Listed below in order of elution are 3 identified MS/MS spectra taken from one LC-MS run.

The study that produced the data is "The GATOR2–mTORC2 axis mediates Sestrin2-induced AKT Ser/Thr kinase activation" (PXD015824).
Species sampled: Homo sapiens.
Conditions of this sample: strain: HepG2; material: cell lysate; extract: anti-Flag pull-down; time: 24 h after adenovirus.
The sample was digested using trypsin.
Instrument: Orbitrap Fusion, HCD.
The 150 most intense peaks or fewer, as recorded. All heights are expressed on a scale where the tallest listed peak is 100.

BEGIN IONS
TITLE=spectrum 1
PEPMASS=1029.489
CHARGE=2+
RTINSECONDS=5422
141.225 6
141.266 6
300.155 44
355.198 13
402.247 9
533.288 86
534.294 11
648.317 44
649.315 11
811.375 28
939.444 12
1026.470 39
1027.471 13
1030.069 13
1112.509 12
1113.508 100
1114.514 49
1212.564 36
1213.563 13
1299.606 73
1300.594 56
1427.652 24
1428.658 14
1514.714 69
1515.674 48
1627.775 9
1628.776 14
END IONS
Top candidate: LEGMLSQSVSSQYN(+0.98)MAGVR [almost certain]
Protein's organism: Homo sapiens
Fragment annotation: 300.155 b3, 402.247 y4, 533.288 y5, 534.294 y5 M+1, 648.317 y6, 649.315 y6 M+1, 811.375 y7, 939.444 y8, 1026.470 y9, 1027.471 y9 M+1, 1113.508 y10, 1114.514 y10 M+1, 1212.564 y11, 1213.563 y11 M+1, 1299.606 y12, 1427.652 y13, 1428.658 y13 M+1, 1514.714 y14, 1627.775 y15, 1628.776 y15 M+1

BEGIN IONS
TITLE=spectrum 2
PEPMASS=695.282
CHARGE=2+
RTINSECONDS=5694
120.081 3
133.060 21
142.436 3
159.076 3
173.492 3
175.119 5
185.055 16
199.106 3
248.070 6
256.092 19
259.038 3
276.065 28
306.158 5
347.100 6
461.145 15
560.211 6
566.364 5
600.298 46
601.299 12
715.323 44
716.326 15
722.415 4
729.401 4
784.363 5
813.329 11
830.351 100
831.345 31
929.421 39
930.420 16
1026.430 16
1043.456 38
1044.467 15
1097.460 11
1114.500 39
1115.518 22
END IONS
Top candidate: DC(+57.02)ANVN(+0.98)DFFMR [almost certain]
Protein's organism: Homo sapiens
Fragment annotation: 120.081 immonium F, 175.119 y1, 248.070 a2, 276.065 b2, 306.158 y2, 347.100 b3, 461.145 b4, 560.211 b5, 600.298 y4, 601.299 y4 M+1, 715.323 y5, 716.326 y5 M+1, 813.329 y6-NH3, 830.351 y6, 929.421 y7, 930.420 y7 M+1, 1026.430 y8-NH3, 1043.456 y8, 1044.467 y8 M+1, 1097.460 y9-NH3, 1114.500 y9

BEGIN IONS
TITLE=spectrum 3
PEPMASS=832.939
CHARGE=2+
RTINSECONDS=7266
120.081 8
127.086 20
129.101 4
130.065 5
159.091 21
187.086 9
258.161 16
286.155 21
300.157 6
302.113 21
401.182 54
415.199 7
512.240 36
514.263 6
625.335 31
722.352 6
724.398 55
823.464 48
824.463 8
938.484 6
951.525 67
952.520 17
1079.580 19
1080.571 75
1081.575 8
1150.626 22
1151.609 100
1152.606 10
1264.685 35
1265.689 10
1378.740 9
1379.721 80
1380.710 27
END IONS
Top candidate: VWDLAQ(+0.98)QVVLSSYR [almost certain]
Protein's organism: Homo sapiens
Fragment annotation: 159.091 immonium W, 258.161 a2, 286.155 b2, 300.157 int(DLA), 302.113 int(WD), 401.182 b3, 415.199 int(WDL), 512.240 y4, 514.263 b4, 625.335 y5, 724.398 y6, 823.464 y7, 824.463 y7 M+1, 951.525 y8, 952.520 y8 M+1, 1080.571 y9, 1081.575 y9 M+1, 1151.609 y10, 1152.606 y10 M+1, 1264.685 y11, 1265.689 y11 M+1, 1379.721 y12